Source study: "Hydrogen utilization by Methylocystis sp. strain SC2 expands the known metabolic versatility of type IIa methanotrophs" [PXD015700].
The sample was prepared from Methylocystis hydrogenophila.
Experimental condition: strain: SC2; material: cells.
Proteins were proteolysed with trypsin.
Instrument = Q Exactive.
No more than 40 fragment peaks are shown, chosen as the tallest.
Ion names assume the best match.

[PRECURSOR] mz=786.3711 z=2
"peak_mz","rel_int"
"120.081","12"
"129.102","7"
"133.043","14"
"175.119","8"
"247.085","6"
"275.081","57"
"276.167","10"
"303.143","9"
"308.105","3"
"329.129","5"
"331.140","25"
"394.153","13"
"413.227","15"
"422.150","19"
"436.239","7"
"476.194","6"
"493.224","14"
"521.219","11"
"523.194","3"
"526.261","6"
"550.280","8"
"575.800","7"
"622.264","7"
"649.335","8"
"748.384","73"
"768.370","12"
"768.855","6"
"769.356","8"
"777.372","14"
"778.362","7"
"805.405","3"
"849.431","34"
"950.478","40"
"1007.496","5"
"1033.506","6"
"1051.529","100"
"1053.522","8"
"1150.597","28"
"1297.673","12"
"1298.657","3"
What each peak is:
y1 +R	175.119
y2 +T	276.167
y3 +H	413.227
y4 +H	550.280
y6 +PT	748.384
y7 +T	849.431
y8 +T	950.478
y9 +T	1051.529
y9++	526.261
y10 +V	1150.597
y10++	575.800
y11 +F	1297.673
y11++	649.335
b3 +GGC(+57.02)	275.081
b4 +F	422.150
b5 +V	521.219
b6 +T	622.264
y9-H2O	1033.506
a3	247.085
a4	394.153
a5	493.224
parent-H2O++	777.372
internal C(+57.02)F	308.105
immonium F	120.081
immonium C(cam)	133.043
Leading candidate: GGC(+57.02)FVTTTPTHHTR (0.99)
Molecular formula: C66H102N22O21S; Precursor error: -2.2 ppm; Matched intensity: 82%; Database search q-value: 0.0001; From protein: Uncharacterized protein (EHO51_00880, A0A3G8M0I6); Neutral mass: 1570.728 Da; Residues whose order the peaks leave open: G1-C3, P9-T10